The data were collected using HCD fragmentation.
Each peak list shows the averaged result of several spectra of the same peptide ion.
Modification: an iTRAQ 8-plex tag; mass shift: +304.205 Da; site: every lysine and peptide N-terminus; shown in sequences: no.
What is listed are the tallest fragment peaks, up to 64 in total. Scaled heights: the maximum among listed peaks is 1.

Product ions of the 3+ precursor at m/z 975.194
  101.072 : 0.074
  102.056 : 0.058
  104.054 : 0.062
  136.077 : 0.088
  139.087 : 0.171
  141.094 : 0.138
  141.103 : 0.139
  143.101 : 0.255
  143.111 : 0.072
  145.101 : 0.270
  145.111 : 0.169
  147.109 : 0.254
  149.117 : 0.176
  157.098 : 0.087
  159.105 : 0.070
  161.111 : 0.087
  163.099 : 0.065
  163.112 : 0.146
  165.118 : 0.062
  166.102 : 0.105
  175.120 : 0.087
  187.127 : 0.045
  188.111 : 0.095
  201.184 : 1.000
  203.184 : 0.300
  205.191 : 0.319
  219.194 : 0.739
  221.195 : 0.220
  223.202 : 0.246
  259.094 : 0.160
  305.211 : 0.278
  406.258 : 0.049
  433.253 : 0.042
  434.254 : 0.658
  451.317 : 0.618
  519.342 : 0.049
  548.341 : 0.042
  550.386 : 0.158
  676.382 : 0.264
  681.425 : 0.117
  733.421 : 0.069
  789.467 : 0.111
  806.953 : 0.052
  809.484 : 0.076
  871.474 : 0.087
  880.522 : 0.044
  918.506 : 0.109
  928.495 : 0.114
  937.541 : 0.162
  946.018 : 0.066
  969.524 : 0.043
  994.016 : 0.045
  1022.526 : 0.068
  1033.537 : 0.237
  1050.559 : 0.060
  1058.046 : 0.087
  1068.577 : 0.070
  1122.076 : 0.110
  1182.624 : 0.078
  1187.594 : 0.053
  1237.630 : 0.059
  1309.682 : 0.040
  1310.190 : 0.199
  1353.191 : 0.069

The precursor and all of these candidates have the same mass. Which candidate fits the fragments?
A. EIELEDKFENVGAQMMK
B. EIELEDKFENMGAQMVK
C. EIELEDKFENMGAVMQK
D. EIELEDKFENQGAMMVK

B (EIELEDKFENMGAQMVK). Series b and y, matched ions: 14 for A, 23 for B, 19 for C and 17 for D.

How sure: confident
Ions assigned: y1+ at 451.317; y2+ at 550.386; y3+ at 681.425; y4+ at 809.484; y5+ at 880.522; y6+ at 937.541; y7+ at 1068.577; y8+ at 1182.624; y11++ at 946.018; b1+ at 434.254; b3+ at 676.382; b4+ at 789.467; b5+ at 918.506; b6+ at 1033.537; b7++ at 733.421; b8++ at 806.953; b9++ at 871.474; b10++ at 928.495; b11++ at 994.016; b12++ at 1022.526; b13++ at 1058.046; b14++ at 1122.076; b15++ at 1187.594; a1+ at 406.258; a2+ at 519.342; precursor-NH3+++ at 969.524; imm(Q) at 101.072; imm(E) at 102.056; imm(M) at 104.054; intact tag at 305.211